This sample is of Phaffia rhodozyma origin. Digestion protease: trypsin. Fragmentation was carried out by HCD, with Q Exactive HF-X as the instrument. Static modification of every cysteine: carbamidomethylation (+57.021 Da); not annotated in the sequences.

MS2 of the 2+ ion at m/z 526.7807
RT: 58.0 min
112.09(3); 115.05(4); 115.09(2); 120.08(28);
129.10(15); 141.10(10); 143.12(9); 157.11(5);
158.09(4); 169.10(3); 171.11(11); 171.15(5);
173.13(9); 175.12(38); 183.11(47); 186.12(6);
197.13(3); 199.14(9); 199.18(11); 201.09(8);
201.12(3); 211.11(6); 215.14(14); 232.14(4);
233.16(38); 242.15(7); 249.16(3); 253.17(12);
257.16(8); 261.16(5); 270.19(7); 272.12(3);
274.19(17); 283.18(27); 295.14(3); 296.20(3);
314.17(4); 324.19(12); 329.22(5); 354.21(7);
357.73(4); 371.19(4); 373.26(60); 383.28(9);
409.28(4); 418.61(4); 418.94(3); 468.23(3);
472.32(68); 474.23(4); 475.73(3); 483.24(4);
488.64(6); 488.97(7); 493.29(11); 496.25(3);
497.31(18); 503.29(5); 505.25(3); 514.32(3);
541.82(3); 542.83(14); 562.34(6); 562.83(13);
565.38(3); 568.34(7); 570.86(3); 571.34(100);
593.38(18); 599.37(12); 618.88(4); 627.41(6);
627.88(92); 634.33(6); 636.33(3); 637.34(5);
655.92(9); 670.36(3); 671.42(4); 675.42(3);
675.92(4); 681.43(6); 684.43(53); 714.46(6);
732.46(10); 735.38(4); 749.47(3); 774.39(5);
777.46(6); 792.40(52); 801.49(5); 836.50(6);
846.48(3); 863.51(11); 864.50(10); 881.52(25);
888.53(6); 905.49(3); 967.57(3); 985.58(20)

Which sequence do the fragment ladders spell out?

The precursor at m/z 526.7807 with charge 2+ has a neutral mass of 1051.547 Da.

Series: y; read from: C-terminus; start: water plus a proton (19.018):
y1 175.12: +156.10 = R
y? 503.29: +328.17 = a gap, left open
y? 634.33: +131.04 = M
y? 735.38: +101.05 = T
y? 792.40: +57.02 = G
y? 905.49: +113.09 = L/I
From the last y ion to the whole peptide (MH+): 147.06 = F

Partial sequence: FLGTM[328.17 Da]R. Read L as L or I.

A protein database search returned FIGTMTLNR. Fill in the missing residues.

TLN accounts for the 328.17 gap (calc. 328.175).
Total: 1051.548 Da calculated, 1051.547 Da from the precursor.

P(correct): 0.99
Identified fragments:
- 112.09: imm. R-NH3
- 120.08: imm. F
- 157.11: y1-H2O
- 158.09: y1-NH3
- 175.12: y1
- 233.16: a2
- 261.16: b2
- 503.29: y4
- 634.33: y5
- 735.38: y6
- 774.39: y7-H2O
- 792.40: y7
- 905.49: y8